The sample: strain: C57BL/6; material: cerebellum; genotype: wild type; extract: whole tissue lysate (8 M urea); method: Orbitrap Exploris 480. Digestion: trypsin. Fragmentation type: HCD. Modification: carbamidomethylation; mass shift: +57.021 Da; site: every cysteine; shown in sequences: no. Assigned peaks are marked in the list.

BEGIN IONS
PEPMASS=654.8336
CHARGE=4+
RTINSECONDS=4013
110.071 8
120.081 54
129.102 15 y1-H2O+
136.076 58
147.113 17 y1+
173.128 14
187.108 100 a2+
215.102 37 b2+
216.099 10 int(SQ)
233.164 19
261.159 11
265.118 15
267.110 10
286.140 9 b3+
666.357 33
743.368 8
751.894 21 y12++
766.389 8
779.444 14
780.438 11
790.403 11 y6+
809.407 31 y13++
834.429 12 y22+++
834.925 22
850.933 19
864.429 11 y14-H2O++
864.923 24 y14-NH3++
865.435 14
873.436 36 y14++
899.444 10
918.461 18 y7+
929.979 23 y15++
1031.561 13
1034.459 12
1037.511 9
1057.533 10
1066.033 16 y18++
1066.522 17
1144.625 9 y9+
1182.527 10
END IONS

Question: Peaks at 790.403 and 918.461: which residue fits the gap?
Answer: A gap of 128.058 fits glutamine (Q), residue mass 128.059.

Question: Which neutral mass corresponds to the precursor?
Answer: 2615.305 Da, calculated as (m/z − 1.00728) × 4.

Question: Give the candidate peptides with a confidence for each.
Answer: DVASLGSQLQDTQELLQEETRQK, 99%

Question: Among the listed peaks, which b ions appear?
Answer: b2 and b3.

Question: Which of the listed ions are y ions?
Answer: y1, y6, y7, y9, y12, y13, y14, y15, y18 and y22.

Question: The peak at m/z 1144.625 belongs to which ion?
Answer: m/z 1144.625 = y9+; the last 9 residues (LLQEETRQK), charge 1+.

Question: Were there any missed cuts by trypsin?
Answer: 1 found, after R21.